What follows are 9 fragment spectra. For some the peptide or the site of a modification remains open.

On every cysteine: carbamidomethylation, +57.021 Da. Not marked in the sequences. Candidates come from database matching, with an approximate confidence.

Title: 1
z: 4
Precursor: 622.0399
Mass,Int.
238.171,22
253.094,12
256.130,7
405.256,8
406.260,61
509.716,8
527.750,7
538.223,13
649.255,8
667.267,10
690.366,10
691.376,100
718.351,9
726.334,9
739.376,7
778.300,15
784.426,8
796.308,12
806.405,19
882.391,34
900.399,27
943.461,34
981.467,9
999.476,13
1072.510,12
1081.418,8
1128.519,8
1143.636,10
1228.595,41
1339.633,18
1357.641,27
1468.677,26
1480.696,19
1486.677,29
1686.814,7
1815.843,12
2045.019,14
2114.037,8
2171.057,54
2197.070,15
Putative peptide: TATS[+79.9663]PK[+4.0251]ETVEEGVEHDPGMPASK[+4.0251] [likely]; alternatively TAT[+79.9663]SPK[+4.0251]ETVEEGVEHDPGMPASK[+4.0251] [unlikely]
The peaks do not settle the modification site.
Protein's organism: Homo sapiens
Fragment assignments (first sequence): y2 at 238.171, int(HD) at 253.094, b3-H2O at 256.130, y4 at 406.260, y10-H2O^2 at 527.750, y7 at 691.376, y8 at 806.405, b8-H2O at 882.391, b8 at 900.399, y9 at 943.461, b9-H2O at 981.467, b9 at 999.476, y10 at 1072.510, b10 at 1128.519, y12 at 1228.595, y13-H2O at 1339.633, y13 at 1357.641, y14-H2O at 1468.677, y14 at 1486.677, y16 at 1686.814, y17 at 1815.843, y19 at 2045.019, y20-H3PO4 at 2114.037

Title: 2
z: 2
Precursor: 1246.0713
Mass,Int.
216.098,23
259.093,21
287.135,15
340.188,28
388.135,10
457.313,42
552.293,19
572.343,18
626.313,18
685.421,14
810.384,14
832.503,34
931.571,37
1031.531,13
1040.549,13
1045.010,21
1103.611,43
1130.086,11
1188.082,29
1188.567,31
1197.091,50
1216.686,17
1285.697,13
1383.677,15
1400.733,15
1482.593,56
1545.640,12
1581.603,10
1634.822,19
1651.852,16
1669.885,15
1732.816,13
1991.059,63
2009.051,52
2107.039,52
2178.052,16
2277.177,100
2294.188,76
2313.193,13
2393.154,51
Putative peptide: SQAPLES[+79.9663]SLDS[+79.9663]LGDVFLDSGR[+6.0201]K[+4.0251] [possible]; alternatively SQAPLESS[+79.9663]LDS[+79.9663]LGDVFLDSGR[+6.0201]K[+4.0251] [possible]
The peaks do not settle the modification site.
Protein's organism: Homo sapiens
Fragment assignments (first sequence): b2 at 216.098, b3 at 287.135, int(PLE) at 340.188, y4 at 457.313, y5 at 572.343, b6 at 626.313, y6 at 685.421, y7 at 832.503, y8 at 931.571, y10 at 1103.611, precursor-H3PO4^2 at 1197.091, y11 at 1216.686, y12-H3PO4 at 1285.697, y12 at 1383.677, y13-H3PO4 at 1400.733, y19-H3PO4 at 2107.039, y20-H3PO4 at 2178.052

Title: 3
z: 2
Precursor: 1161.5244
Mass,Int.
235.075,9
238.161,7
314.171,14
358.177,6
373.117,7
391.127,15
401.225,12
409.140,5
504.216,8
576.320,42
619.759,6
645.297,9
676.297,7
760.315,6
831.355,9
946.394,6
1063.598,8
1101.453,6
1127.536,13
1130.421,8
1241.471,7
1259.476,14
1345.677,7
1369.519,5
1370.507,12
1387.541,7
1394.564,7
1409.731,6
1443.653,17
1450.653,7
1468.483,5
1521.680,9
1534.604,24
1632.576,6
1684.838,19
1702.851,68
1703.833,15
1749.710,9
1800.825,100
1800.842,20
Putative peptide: SM[+15.9949]SSIPPYPASSLASSS[+79.9663]PPGSGR[+6.0201] [possible]; alternatively SM[+15.9949]SSIPPYPASSLAS[+79.9663]SSPPGSGR[+6.0201] [unlikely]; alternatively SM[+15.9949]SSIPPYPASSLASS[+79.9663]SPPGSGR[+6.0201] [unlikely]; alternatively SM[+15.9949]SSIPPYPASS[+79.9663]LASSSPPGSGR[+6.0201] [unlikely]
The peaks do not settle the modification site.
Protein's organism: Homo sapiens
Fragment assignments (first sequence): b2 at 235.075, y2 at 238.161, int(PPY) at 358.177, b4-H2O at 391.127, b4 at 409.140, b5-H2O at 504.216, y6 at 576.320, y15-H3PO4 at 1345.677, y15 at 1443.653, y18-H3PO4 at 1702.851, y18 at 1800.825

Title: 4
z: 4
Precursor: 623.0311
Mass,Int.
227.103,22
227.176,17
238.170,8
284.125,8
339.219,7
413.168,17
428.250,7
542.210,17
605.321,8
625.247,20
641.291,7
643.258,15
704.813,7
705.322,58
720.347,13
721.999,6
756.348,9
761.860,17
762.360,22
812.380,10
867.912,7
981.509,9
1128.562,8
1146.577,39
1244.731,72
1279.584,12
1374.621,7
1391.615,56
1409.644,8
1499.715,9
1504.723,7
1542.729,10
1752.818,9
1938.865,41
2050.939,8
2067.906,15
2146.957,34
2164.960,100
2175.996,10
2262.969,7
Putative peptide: LLPEGEETLES[+79.9663]DDEK[+4.0251]DEHTSK[+4.0251] [confident]
Chemical formula: C99H150[2H]8N25O47P
Calculated monoisotopic mass: 2488.0982 Da
Intensity explained: 54%
Bond coverage: 6 of 20
Protein's organism: Homo sapiens
Fragment assignments: int(PE) at 227.103, b2 at 227.176, y2 at 238.170, int(PEG) at 284.125, y3 at 339.219, int(PEGE) at 413.168, int(PEGEE) at 542.210, y5 at 605.321, int(PEGEET) at 643.258, y12-H3PO4^2 at 705.322, y6 at 720.347, y13-H3PO4^2 at 761.860, y13-H3PO4^2+i at 762.360, y14-H3PO4^2 at 812.380, y8 at 981.509, y15-H3PO4 at 1752.818, y17-H3PO4 at 1938.865, y18-H3PO4 at 2067.906, y19-H3PO4 at 2164.960

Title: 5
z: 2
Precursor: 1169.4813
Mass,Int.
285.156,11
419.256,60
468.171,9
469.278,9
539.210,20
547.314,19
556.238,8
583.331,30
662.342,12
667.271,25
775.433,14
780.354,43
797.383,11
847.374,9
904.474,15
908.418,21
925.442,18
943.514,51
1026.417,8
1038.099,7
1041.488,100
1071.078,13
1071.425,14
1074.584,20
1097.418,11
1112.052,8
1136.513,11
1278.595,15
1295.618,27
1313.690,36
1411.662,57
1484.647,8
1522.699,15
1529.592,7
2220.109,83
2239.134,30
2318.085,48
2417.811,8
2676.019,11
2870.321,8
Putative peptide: NGILAIEGTGSDVDDDM[+15.9949]S[+79.9663]GDEK[+4.0251] [unlikely]
Fragment assignments: b3 at 285.156, b5 at 469.278, y15-H3PO4 at 1529.592

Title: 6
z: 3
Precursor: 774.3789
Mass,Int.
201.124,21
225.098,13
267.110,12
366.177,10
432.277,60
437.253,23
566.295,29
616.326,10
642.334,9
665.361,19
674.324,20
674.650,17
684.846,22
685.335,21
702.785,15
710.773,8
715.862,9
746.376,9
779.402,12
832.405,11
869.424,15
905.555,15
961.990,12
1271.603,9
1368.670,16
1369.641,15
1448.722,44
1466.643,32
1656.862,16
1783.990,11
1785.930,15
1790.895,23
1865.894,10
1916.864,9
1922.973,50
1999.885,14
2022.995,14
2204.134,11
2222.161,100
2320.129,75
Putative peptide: K[+4.0251]PES[+79.9663]PYGNLCDAPDSPR[+6.0201]PVK[+4.0251] [unlikely]; alternatively K[+4.0251]PESPY[+79.9663]GNLCDAPDSPR[+6.0201]PVK[+4.0251] [unlikely]
The peaks do not settle the modification site.
Fragment assignments (first sequence): y8 at 905.555

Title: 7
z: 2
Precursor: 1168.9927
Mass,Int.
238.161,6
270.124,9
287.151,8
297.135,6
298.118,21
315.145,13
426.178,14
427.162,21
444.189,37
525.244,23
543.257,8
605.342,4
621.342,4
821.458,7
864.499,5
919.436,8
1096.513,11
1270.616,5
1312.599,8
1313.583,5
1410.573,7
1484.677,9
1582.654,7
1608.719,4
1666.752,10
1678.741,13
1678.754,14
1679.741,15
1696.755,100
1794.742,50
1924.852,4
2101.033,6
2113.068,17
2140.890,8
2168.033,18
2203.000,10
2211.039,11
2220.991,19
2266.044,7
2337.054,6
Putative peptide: QWEVPDTASECDSLNS[+79.9663]SIGR[+6.0201] [possible]; alternatively QWEVPDTASECDSLNSS[+79.9663]IGR[+6.0201] [possible]
The peaks do not settle the modification site.
Protein's organism: Homo sapiens
Fragment assignments (first sequence): y2 at 238.161, a2 at 287.151, b2-H2O at 297.135, b2-NH3 at 298.118, b2 at 315.145, b3-H2O at 426.178, b3-NH3 at 427.162, b3 at 444.189, b4-H2O at 525.244, b4 at 543.257, y6-H3PO4 at 621.342, y8-H3PO4 at 821.458, y8 at 919.436, y10-H3PO4 at 1096.513, y12-H3PO4 at 1312.599, y12 at 1410.573, y14-H3PO4 at 1484.677, y14 at 1582.654, y16-H3PO4 at 1696.755, y16 at 1794.742, y18-H3PO4 at 1924.852

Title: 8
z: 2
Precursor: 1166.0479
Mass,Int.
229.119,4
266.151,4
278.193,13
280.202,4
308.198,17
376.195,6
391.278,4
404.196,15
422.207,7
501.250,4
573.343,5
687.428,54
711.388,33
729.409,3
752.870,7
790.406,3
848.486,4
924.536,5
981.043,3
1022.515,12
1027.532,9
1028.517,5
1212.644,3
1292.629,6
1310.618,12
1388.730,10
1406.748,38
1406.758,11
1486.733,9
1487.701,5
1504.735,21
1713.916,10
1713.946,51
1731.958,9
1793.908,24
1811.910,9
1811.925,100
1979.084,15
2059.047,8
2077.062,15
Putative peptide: SS[+79.9663]PPAPPLPPGSGSPGT[+79.9663]PQALPR[+6.0201] [possible]; alternatively S[+79.9663]SPPAPPLPPGSGSPGT[+79.9663]PQALPR[+6.0201] [unlikely]
The peaks do not settle the modification site.
Protein's organism: Homo sapiens
Fragment assignments (first sequence): int(PPA) at 266.151, y2 at 278.193, int(PPL) at 308.198, y3 at 391.278, b5-H3PO4 at 422.207, y5-NH3 at 573.343, y6 at 687.428, y15^2 at 752.870, y9-H3PO4 at 924.536, y9 at 1022.515, y13-H3PO4 at 1212.644, y13 at 1310.618, y15-H3PO4 at 1406.748, y15-H2O at 1486.733, y15-NH3 at 1487.701, y15 at 1504.735, y18-H3PO4 at 1713.946, y18-H2O at 1793.908, y18 at 1811.910, y21-H3PO4 at 1979.084, y21-H2O at 2059.047, y21 at 2077.062

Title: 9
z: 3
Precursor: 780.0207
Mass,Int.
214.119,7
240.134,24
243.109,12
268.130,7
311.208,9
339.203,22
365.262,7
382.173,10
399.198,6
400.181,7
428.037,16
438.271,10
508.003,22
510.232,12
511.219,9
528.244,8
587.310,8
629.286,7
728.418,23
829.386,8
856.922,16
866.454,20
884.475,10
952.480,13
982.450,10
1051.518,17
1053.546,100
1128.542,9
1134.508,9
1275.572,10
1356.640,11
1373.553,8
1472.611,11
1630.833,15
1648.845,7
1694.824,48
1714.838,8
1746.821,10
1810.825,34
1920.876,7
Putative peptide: EGVNQPAAVVM[+15.9949]EDSS[+79.9663]PHEALR[+6.0201] [likely]; alternatively EGVNQPAAVVM[+15.9949]EDS[+79.9663]SPHEALR[+6.0201] [unlikely]
The peaks do not settle the modification site.
Protein's organism: Homo sapiens
Fragment assignments (first sequence): int(PAA) at 240.134, b3-H2O at 268.130, int(PAAV) at 339.203, y3 at 365.262, b4-H2O at 382.173, int(GVNQ) at 399.198, b4 at 400.181, int(PAAVV) at 438.271, b5-H2O at 510.232, b5-NH3 at 511.219, b5 at 528.244, y6 at 728.418, y16-H3PO4^2 at 856.922, y8-H3PO4 at 884.475, y8 at 982.450, y10-H3PO4 at 1128.542, y11-H3PO4 at 1275.572, y11 at 1373.553, y16-CH4SO at 1746.821, y16 at 1810.825, y17-H2O at 1920.876

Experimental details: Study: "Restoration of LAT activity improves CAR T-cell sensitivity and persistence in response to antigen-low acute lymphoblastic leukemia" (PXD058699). Sample organism: Homo sapiens. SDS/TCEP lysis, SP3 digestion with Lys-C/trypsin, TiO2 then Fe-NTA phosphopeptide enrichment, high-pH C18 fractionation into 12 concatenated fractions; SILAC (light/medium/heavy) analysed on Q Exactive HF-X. enzyme=trypsin. Spectra were acquired on Q Exactive HF-X. Where isotope peaks gave a fragment's charge, it was converted to its singly charged m/z.